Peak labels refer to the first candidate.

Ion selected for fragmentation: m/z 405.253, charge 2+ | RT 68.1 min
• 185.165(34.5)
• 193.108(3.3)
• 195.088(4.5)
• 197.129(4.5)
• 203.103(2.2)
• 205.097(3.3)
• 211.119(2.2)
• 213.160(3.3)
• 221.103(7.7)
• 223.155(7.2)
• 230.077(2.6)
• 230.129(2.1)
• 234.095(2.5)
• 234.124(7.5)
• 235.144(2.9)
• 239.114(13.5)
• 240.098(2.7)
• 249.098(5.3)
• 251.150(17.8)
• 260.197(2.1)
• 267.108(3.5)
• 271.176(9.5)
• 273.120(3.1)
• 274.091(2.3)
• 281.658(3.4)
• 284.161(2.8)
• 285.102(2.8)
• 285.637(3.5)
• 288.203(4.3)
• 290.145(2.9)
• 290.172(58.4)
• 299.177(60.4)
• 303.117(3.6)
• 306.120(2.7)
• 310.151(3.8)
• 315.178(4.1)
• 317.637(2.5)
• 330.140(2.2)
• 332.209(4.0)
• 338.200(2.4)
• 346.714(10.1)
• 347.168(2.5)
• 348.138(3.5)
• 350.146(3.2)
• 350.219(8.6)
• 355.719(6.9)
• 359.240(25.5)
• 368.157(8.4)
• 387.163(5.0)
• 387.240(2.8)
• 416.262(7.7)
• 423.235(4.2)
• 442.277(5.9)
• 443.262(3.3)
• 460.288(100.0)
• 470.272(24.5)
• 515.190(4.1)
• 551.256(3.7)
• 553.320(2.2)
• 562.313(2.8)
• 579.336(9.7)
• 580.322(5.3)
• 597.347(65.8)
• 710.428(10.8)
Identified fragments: y2 +LR (288.20); y3 +A (359.24); y4 +T (460.29); y5 +H (597.35); y5^2 (299.18); y6 +L (710.43); y6^2 (355.72); b2 +VL (213.16); b3 +H (350.22); y2-NH3 (271.18); y4-H2O (442.28); y4-NH3 (443.26); y5-H2O (579.34); y5-NH3 (580.32); y5-H2O^2 (290.17); y6-H2O^2 (346.71); b3-H2O (332.21); a2 (185.17); internal HT-CO (211.12); internal HT-H2O (221.10); internal LH-CO (223.16); internal HT (239.11); internal LH (251.15); internal HTA (310.15); internal LHTA (423.24)
Top candidate: VLHTALR
Match confidence: confident
Calculated monoisotopic mass: 808.4919 Da; Explained intensity: 75%; From protein: Glucose-6-phosphate isomerase (pgi, Q8KDQ7); Position in protein: 92-98; Measured neutral mass: 808.491 Da; Specificity: one end was not made by the enzyme; Order not fixed by the main ion series: L6-R7

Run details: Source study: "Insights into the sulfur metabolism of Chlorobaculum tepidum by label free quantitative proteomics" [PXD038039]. The sample was sourced from Chlorobaculum tepidum TLS. Conditions of this sample: material: whole cell lysate; time: 40 hours post incubation. Digestion: trypsin. Tandem mass spectra were obtained by HCD.